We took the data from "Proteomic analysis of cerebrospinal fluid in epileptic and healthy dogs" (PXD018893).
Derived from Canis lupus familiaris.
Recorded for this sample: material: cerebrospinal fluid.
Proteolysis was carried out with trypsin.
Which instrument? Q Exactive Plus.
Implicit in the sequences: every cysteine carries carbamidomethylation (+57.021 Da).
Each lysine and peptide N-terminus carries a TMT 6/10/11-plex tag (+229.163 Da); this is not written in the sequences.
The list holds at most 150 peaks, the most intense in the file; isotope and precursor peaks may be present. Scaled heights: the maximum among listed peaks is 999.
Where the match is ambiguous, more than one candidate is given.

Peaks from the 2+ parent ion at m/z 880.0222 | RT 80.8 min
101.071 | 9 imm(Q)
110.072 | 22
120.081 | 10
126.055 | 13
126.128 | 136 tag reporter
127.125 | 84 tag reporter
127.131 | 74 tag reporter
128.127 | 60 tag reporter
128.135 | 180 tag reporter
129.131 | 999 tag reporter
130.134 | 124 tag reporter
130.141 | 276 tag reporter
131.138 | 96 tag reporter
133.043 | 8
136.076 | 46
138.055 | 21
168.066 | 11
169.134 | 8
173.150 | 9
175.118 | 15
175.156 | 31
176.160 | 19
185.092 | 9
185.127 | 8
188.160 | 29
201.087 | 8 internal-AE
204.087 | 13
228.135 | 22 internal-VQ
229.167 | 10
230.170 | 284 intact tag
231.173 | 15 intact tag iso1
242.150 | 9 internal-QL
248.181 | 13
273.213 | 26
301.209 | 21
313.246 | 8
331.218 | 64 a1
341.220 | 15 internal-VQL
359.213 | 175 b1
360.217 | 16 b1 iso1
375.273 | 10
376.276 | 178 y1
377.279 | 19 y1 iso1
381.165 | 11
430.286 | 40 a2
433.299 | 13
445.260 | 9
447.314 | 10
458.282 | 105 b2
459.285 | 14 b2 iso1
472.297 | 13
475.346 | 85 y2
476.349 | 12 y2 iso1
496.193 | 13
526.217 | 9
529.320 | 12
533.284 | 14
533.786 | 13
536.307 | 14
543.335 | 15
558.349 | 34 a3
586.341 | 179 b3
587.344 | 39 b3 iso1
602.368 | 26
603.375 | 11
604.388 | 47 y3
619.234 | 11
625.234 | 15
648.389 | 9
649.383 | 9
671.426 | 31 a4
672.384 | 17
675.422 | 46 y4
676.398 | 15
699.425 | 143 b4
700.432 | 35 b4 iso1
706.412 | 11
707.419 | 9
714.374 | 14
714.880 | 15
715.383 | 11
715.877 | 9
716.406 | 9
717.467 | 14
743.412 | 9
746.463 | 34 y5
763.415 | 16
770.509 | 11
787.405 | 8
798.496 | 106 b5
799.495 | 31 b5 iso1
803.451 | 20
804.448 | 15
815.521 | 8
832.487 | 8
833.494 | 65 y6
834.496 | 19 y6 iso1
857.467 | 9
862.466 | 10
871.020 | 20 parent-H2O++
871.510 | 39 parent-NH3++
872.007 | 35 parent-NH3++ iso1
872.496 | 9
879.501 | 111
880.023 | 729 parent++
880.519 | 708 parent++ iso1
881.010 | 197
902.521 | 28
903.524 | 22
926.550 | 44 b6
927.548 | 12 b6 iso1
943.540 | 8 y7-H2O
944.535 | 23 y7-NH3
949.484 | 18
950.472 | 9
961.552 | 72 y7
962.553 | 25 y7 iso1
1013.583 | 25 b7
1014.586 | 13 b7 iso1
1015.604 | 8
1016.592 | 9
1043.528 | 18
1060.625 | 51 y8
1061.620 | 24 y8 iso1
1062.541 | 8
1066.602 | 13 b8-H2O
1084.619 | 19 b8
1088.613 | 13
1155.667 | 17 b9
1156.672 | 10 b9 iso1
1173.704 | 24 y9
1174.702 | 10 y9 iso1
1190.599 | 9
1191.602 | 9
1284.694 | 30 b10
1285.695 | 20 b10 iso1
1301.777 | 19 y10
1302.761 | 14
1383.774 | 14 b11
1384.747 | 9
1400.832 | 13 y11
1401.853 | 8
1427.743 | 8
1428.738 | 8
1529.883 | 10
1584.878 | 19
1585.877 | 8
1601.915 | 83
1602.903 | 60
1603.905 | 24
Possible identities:
1. EVQLVQSAAEVK, 99%
Modified residues: only the fixed ones; Precursor error: +0.3 ppm; Explained intensity: 79%; Backbone bonds with an ion: 11 of 11; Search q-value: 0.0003; Precursor neutral mass: 1758.030 Da